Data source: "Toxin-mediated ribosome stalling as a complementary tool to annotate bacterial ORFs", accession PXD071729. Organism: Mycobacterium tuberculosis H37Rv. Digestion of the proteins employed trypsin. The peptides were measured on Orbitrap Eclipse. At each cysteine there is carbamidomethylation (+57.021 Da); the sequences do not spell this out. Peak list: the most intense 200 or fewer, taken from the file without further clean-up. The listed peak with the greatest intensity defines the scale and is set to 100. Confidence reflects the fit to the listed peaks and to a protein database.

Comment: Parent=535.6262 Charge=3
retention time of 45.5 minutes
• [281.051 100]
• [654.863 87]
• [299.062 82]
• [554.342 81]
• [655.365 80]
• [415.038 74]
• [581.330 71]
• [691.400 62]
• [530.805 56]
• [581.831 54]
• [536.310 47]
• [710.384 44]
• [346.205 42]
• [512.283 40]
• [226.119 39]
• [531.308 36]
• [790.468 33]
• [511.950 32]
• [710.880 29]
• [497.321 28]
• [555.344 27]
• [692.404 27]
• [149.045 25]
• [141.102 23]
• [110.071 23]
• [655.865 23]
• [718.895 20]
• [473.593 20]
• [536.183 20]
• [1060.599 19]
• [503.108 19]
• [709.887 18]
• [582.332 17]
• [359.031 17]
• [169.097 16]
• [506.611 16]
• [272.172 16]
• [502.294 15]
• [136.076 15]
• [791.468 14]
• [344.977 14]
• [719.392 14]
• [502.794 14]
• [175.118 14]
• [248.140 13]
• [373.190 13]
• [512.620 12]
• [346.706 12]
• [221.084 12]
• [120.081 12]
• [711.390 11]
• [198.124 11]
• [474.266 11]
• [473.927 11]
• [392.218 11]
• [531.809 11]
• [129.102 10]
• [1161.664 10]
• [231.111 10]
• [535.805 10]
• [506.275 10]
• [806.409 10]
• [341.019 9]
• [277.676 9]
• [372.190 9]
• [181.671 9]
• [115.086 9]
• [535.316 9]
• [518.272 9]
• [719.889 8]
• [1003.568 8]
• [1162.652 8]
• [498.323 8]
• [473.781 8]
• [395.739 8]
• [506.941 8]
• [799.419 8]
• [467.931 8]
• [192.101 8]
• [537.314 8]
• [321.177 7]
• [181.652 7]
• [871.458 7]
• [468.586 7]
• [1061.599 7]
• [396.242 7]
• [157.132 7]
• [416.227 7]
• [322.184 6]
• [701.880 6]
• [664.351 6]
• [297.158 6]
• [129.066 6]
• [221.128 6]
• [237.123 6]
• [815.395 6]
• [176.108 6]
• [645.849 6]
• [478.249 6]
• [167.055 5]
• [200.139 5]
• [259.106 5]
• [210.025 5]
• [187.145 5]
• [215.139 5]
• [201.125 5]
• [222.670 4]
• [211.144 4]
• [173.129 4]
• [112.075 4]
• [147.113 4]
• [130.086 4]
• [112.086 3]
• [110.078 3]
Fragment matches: y1 +R (175.118), y2 +P (272.172), y4 +PK (497.321), y5 +G (554.342), y5++ (277.676), y6 +H (691.400), y6++ (346.205), y7 +V (790.468), y7++ (395.739), y9++ +GV (473.781), y10 +G (1003.568), y10++ (502.294), y11 +G (1060.599), y11++ (530.805), y12 +T (1161.664), y12++ (581.330), y13++ +F (654.863), y14++ +Q (718.895), y15+++ +P (511.950), b2 +AP (169.097), b3 +Q (297.158), b9 (815.395), y13-H2O++ (645.849), y14-H2O++ (709.887), y14-NH3++ (710.384), a2 (141.102), int. PQ-CO (198.124), int. PQ (226.119), int. PQF (373.190), imm. H (110.071), imm. R-NH3 (112.086), imm. F (120.081), y6++ isotope (346.706), y7++ isotope (396.242), y4 isotope (498.323), y10++ isotope (502.794), y15+++ isotope (512.283), y15+++ 2nd isotope (512.620), y11++ isotope (531.308), y11++ 2nd isotope (531.809), y5 isotope (555.344), y12++ isotope (581.831), y12++ 2nd isotope (582.332), y13++ isotope (655.365), y13++ 2nd isotope (655.865), y6 isotope (692.404), y14-NH3++ isotope (710.880), y14++ isotope (719.392), y14++ 2nd isotope (719.889), y7 isotope (791.468), y11 isotope (1061.599)
Top hit: APQFTGGGVVHGPKPR
Confidence in the match: very high
Competing matches: none close
Modified residues: none
Error: -1.0 ppm
Explained intensity: 61%
Protein match: Large ribosomal subunit protein uL4 (rplD, P9WH85)
Location: 87-102
Observed mass: 1603.857 Da